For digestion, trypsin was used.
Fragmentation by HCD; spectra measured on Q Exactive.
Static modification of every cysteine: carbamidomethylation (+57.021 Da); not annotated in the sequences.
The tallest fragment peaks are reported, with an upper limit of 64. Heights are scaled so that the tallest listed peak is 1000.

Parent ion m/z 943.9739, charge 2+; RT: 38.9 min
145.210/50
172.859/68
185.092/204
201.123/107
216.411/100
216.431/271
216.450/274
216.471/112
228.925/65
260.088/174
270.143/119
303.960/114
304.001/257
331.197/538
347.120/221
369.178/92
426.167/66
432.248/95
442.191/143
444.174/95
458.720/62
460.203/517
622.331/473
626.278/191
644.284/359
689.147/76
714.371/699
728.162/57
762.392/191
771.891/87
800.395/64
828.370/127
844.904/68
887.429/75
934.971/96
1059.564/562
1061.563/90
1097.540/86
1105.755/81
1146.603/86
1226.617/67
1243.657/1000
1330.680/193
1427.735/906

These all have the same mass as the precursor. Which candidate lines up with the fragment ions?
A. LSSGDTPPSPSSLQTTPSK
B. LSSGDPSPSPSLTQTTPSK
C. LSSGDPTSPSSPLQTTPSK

LSSGDPSPSPSLTQTTPSK, option B. Per candidate, the matched b and y ions number 9 for A, 17 for B and 10 for C.

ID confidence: 0.99
Interpreted peaks: y3+ 331.197; y4+ 432.248; y7+ 762.392; y10+ 1059.564; y11+ 1146.603; y12+ 1243.657; y12++ 622.331; y13+ 1330.680; y14+ 1427.735; y14++ 714.371; y15++ 771.891; y16++ 800.395; y18++ 887.429; b2+ 201.123; b5+ 460.203; b7+ 644.284; b9+ 828.370; y12-NH3+ 1226.617; b3-H2O+ 270.143; b5-H2O+ 442.191; b7-H2O+ 626.278; prec-H2O++ 934.971; int. PS 185.092; int. SGD 260.088; int. SSGD 347.120; int. PSPS 369.178